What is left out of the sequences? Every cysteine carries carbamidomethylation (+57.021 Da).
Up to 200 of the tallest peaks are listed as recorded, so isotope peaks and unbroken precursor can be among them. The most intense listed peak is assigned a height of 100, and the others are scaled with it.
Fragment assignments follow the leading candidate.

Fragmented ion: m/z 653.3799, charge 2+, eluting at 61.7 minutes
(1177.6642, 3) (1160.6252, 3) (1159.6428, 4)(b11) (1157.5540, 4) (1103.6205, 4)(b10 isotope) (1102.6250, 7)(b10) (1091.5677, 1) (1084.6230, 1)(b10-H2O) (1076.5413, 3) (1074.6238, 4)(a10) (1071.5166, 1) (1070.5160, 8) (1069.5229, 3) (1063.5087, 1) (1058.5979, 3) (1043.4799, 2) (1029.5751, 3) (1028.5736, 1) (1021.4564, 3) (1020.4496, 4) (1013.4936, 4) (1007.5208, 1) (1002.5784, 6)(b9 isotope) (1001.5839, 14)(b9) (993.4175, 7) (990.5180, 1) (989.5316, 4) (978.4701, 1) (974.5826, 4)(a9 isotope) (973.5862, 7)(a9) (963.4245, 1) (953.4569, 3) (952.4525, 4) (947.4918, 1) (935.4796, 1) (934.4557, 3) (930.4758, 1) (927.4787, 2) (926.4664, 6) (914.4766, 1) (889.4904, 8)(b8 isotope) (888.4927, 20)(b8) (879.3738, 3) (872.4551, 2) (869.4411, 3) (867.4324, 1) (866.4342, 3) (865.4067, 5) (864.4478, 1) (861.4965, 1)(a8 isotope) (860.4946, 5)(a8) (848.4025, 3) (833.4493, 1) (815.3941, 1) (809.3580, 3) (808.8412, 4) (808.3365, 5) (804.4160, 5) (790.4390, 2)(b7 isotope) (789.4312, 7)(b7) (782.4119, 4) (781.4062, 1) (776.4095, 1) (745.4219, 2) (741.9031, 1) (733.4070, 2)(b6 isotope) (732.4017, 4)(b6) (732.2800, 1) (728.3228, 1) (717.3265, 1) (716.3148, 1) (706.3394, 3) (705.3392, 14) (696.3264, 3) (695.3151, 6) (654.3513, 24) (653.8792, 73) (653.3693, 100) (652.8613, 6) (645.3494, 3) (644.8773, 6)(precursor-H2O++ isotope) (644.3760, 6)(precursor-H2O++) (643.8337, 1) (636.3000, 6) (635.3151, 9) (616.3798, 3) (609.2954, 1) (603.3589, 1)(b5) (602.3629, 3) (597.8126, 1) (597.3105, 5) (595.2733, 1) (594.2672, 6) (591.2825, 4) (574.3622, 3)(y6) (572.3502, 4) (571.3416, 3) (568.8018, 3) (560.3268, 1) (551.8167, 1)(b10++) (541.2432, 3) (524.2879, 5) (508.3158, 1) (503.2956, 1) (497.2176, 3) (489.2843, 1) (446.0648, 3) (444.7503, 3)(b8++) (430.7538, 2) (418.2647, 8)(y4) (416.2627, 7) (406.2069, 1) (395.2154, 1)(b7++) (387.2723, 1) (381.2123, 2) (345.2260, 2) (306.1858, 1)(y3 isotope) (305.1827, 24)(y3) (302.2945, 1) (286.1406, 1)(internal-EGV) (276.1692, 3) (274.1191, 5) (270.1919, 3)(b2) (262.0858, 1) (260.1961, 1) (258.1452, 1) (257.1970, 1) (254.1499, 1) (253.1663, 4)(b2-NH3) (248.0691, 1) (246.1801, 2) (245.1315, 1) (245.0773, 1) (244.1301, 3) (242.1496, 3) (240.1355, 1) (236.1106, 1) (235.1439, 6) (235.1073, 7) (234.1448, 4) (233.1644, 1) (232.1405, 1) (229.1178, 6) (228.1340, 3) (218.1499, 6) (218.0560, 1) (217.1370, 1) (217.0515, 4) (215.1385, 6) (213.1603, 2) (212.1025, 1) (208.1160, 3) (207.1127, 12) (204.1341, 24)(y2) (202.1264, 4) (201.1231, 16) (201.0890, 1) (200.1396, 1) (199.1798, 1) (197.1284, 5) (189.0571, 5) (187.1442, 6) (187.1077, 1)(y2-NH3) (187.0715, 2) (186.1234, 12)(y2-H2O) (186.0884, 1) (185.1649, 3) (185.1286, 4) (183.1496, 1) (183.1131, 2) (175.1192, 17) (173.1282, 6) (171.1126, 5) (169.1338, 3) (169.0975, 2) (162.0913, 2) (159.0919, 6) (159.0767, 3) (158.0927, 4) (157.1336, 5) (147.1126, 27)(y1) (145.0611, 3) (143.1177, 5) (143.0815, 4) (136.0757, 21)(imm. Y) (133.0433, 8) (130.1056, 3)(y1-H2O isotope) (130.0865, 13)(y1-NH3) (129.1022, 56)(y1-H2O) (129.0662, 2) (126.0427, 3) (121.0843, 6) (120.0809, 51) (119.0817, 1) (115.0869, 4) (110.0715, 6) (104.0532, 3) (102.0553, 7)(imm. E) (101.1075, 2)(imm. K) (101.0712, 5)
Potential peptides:
#1 IRGLYEGVLTGK - 99%
Modified residues: none | Elemental formula: C59H100N16O17 | Calculated mass: 1304.7452 Da | Mass error: +0.0 ppm | Matched intensity: 30% | Bond coverage: 8 of 11 | Measured neutral mass: 1304.745 Da | Stretches of unproven order: I1-R2, G3-Y5

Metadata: The peptides come from proteins digested with trypsin.